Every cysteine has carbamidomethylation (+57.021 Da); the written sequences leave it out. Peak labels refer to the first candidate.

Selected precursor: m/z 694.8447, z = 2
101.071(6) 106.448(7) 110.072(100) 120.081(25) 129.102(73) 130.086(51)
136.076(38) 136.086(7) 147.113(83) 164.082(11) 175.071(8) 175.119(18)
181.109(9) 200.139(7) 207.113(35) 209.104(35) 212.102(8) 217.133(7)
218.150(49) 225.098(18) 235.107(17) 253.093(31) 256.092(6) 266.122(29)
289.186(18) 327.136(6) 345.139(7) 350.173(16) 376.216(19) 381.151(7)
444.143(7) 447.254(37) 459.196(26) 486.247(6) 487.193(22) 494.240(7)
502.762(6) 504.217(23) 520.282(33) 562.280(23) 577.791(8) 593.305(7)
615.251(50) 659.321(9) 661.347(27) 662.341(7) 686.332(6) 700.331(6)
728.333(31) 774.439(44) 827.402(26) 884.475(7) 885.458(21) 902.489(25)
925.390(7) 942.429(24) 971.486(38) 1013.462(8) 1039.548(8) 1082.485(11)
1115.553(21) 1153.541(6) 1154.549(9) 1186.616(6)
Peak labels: {"y1": 147.113, "y2": 218.150, "y3": 289.186, "y4": 376.216, "y5": 447.254, "y6": 562.280, "y7": 661.347, "y8": 774.439, "y9": 902.489, "y10": 1039.548, "y10^2": 520.282, "y11^2": 577.791, "y12^2": 659.321, "b2": 235.107, "b4": 487.193, "b5": 615.251, "b6": 728.333, "b7": 827.402, "b8": 942.429, "b9": 1013.462, "y1-H2O": 129.102, "y1-NH3": 130.086, "y2-H2O": 200.139, "y9-H2O": 884.475, "y9-NH3": 885.458, "b8-NH3": 925.390, "b10-H2O": 1082.485, "a2": 207.113, "a4": 459.196, "a6": 700.331, "precursor-NH3^2": 686.332, "int DH-CO": 225.098, "int DH": 253.093, "int HQ": 266.122, "int DASA": 345.139, "int DHQ": 381.151, "int DHQL": 494.240, "imm(Q)": 101.071, "imm(H)": 110.072, "imm(Y)": 136.076, "y7 13C": 662.341}
Possible identities:
#1 AYDHQLVDASAAK: very high, 99%
Theoretical neutral mass: 1387.6732 Da
Error: +1.2 ppm
Intensity explained: 78%
Bonds covered: 12 of 12
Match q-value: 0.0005
Neutral mass: 1387.675 Da

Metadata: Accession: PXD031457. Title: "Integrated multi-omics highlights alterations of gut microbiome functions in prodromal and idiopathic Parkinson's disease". Recorded for this sample: organism: human gut metagenome; material: feces. Digested with trypsin. Acquisition instrument: Q Exactive HF.